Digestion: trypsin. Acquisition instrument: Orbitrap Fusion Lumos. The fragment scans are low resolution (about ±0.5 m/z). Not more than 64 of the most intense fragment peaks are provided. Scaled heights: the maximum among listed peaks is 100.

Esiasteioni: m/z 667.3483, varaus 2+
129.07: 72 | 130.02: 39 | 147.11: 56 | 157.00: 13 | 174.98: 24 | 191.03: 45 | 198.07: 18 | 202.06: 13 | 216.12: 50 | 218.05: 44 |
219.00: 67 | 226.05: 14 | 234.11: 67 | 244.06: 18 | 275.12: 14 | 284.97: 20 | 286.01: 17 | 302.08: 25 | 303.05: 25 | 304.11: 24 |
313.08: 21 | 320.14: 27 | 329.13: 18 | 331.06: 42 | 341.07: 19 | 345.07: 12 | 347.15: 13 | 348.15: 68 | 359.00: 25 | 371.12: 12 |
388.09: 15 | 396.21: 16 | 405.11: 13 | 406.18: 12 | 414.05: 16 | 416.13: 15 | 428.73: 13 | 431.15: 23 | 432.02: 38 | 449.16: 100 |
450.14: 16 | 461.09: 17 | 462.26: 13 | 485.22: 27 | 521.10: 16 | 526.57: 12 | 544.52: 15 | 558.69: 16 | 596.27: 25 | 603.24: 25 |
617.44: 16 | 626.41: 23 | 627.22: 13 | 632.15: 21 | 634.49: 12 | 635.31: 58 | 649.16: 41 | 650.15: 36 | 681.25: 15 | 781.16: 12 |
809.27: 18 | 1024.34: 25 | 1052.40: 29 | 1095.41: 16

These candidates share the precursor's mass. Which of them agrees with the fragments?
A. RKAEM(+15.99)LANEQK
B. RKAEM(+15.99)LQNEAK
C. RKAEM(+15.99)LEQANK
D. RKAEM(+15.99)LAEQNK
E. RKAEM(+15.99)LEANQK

Choice B, RKAEM(+15.99)LQNEAK.

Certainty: confident
Marked peaks: 129.07 -> a1, 147.11 -> y1, 218.05 -> y2, 284.97 -> b2, 329.13 -> y3-H2O, 347.15 -> y3, 461.09 -> y4, 485.22 -> b4, 632.15 -> b5